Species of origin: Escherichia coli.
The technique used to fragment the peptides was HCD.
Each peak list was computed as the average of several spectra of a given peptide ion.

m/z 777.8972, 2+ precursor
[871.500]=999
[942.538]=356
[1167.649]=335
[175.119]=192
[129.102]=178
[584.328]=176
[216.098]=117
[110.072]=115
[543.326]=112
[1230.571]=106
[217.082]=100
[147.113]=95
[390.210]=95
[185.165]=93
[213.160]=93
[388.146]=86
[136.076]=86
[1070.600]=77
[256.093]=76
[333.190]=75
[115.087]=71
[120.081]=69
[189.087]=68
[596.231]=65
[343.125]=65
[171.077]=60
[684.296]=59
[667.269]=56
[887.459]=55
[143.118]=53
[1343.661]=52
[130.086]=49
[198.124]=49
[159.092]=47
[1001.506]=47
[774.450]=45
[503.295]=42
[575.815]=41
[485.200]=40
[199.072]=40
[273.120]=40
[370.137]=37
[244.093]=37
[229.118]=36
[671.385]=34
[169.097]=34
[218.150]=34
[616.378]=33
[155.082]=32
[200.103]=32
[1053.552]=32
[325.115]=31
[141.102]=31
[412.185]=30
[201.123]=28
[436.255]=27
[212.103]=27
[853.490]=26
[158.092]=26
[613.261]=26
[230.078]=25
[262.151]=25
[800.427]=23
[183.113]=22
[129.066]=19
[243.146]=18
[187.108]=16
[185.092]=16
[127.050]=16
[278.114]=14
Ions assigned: y(1) (175.119) | y(2) (262.151) | y(3) (333.190) | y(4) (390.210) | y(5) (503.295) | y(6) (616.378) | y(8) (774.450) | y(9) (871.500) | y(9) 2+ (436.255) | y(10) (942.538) | y(11) (1070.600) | y(12) (1167.649) | y(12) 2+ (584.328) | b(2) (217.082) | b(4) (388.146) | b(5) (485.200) | b(6) (613.261) | b(7) (684.296) | y(1)-NH3 (158.092) | y(9)-H2O (853.490) | y(12)-NH3 2+ (575.815) | b(2)-H2O (199.072) | b(3)-H2O (256.093) | b(4)-H2O (370.137) | b(6)-NH3 (596.231) | b(7)-NH3 (667.269) | a(2) (189.087) | int. GA (129.066) | int. AP-CO (141.102) | int. PG (155.082) | int. AP (169.097) | int. QA (200.103) | int. NP (212.103) | int. GAS (216.098) | int. TGN (273.120)
First choice: N[+0.9840]TGNPQAPGTLIGASR (uncertain); alternatively NTGN[+0.9840]PQAPGTLIGASR (uncertain)
The peaks do not settle the modification site.
Taxon: Escherichia coli